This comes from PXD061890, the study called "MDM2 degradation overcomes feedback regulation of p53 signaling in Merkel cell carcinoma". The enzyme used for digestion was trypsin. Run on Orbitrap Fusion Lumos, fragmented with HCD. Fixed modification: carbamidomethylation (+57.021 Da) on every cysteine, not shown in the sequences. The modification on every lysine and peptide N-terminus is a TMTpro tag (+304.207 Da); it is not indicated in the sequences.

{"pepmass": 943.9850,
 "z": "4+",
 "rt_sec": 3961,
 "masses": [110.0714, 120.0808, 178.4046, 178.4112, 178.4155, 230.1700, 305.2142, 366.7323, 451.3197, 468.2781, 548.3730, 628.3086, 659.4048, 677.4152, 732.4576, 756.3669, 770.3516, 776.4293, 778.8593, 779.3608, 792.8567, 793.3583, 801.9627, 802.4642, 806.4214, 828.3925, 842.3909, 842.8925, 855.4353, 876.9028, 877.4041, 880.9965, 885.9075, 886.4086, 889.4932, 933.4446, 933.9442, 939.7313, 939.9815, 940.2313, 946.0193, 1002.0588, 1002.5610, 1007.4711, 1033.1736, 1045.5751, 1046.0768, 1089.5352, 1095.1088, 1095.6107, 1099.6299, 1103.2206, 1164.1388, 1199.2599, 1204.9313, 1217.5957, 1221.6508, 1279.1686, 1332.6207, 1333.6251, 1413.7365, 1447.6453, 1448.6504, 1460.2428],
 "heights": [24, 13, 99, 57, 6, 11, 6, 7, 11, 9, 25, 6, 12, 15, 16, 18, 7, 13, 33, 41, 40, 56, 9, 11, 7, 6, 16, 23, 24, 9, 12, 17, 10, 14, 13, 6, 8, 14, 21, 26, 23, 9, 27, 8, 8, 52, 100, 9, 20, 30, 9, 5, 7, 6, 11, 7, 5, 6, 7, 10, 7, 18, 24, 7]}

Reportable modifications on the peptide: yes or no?
No, nothing to report.

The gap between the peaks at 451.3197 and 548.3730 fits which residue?
Measured gap 97.0533 versus residue mass 97.0528: a match to proline (P).

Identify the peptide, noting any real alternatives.
YCQVSFQDDHVSLESAFTVRPLPDEPK
Confidence in the match: firm

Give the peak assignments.
110.0714: H immonium
120.0808: F immonium
305.2142: whole tag
451.3197: y1
468.2781: b1
548.3730: y2
628.3086: b2
659.4048: y3-H2O
677.4152: y3
756.3669: b3
792.8567: b10++
793.3583: b10++ isotope
801.9627: y11++
802.4642: y11++ isotope
842.3909: b11++
842.8925: b11++ isotope
855.4353: b4
876.9028: b12-H2O++
877.4041: b12-H2O++ isotope
880.9965: y13++
885.9075: b12++
886.4086: b12++ isotope
889.4932: y5
933.4446: b13-H2O++
933.9442: b13-NH3++
939.7313: precursor-NH3++++
939.9815: precursor-NH3++++ isotope
940.2313: precursor-NH3++++ 2nd isotope
1002.0588: y15++
1045.5751: y16++
1046.0768: y16++ isotope
1089.5352: b6
1095.1088: y17++
1095.6107: y17++ isotope
1099.6299: y7
1217.5957: b7
1332.6207: b8
1333.6251: b8 isotope
1447.6453: b9
1448.6504: b9 isotope

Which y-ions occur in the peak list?
y1, y2, y3, y5, y7, y11, y13, y15, y16 and y17.